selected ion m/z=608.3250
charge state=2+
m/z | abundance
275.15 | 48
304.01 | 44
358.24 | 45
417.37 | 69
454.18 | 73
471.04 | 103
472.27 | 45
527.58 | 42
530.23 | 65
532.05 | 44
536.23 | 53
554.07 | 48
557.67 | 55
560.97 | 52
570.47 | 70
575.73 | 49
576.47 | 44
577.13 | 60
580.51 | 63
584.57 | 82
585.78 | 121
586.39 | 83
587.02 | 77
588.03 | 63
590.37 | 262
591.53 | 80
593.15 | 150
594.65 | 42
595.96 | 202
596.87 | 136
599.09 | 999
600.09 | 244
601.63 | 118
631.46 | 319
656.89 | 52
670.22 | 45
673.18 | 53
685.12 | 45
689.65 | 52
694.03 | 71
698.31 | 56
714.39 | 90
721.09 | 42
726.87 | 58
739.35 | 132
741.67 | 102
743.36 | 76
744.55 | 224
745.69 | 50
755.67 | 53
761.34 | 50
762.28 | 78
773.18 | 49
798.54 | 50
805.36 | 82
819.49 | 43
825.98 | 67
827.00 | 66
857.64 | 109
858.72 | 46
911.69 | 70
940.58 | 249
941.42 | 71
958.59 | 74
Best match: (-17.03)-C(+57.02)NTLITLIER
Reliability: very high, 99%
Modifications: ammonia loss on the N-terminus and carbamidomethylation on C1
Mass error: +2.1 ppm
Matched intensity: 38%
Protein: SWI/SNF-related matrix-associated actin-dependent regulator of chromatin subfamily A member 5 (SMARCA5, O60264)
Taxon: Homo sapiens
Neutral mass: 1214.635 Da
Order not fixed by the main ion series: C1-N2, T6-L7, I8-R10
Annotated peaks: y3 (417.37) | y5 (631.46) | y6 (744.55) | y7 (857.64) | y8 (958.59) | y8-H2O (940.58) | y8-H2O++ (471.04) | b4-H2O (454.18) | p-H2O++ (599.09) | y6 isotope (745.69) | y7 isotope (858.72) | y8-H2O isotope (941.42)

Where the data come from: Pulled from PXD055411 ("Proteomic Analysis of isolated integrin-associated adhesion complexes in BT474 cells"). The specimen is from Homo sapiens. Spectra were acquired on LTQ FT. Low-resolution MS/MS; allow 0.5 m/z on fragment masses.